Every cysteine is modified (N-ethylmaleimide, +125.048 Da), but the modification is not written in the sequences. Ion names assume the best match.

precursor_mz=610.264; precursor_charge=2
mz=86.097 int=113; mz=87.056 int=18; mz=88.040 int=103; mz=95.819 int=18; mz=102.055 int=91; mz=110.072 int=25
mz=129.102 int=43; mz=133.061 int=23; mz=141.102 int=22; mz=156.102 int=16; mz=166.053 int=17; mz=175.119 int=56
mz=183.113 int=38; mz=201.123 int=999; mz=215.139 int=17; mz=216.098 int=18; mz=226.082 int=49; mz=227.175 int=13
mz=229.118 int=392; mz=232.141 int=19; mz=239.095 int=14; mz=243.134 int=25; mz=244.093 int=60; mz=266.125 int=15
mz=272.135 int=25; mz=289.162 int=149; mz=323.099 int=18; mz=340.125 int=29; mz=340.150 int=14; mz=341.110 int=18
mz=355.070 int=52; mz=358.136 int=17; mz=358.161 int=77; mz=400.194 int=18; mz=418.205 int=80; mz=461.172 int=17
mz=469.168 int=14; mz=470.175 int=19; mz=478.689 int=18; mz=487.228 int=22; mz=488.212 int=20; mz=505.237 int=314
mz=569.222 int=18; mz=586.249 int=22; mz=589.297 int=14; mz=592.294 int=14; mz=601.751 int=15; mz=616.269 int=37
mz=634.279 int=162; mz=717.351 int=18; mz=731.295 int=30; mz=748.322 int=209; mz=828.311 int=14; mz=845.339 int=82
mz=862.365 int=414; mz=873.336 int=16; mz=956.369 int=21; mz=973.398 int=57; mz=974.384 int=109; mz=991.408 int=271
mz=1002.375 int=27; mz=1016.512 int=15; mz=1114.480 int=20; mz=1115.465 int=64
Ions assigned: 175.12 y1, 289.16 y2, 418.21 y3, 505.24 y4, 634.28 y5, 748.32 y6, 862.37 y7, 991.41 y8, 229.12 b2, 358.16 b3, 586.25 b5, 272.14 y2-NH3, 400.19 y3-H2O, 487.23 y4-H2O, 488.21 y4-NH3, 616.27 y5-H2O, 731.30 y6-NH3, 845.34 y7-NH3, 973.40 y8-H2O, 974.38 y8-NH3, 340.15 b3-H2O, 569.22 b5-NH3, 88.04 a1, 201.12 a2, 601.75 p-NH3(2+), 215.14 internal LE-CO, 216.10 internal EN-CO, 226.08 internal EN-H2O, 243.13 internal LE, 244.09 internal EN, 340.13 internal ENN-H2O, 358.14 internal ENN, 86.10 Imm-L/I, 87.06 Imm-N, 102.06 Imm-E
Best candidate: DLENNESENR - confident
Modifications: none | Monoisotopic mass: 1218.5113 Da | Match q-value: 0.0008 | Termini: one end was not made by the enzyme | Order not fixed by the main ion series: D1-L2

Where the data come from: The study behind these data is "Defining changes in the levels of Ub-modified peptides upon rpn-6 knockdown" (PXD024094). organism=Caenorhabditis elegans. The sample: material: whole worms; genotype: wild type; time: day 5 of adulthood; extract: diGly (K-ε-GG) peptide enrichment; treatment: vector RNAi (control). Proteolytic enzyme: trypsin. The instrument was Q Exactive HF, and the fragmentation method was HCD.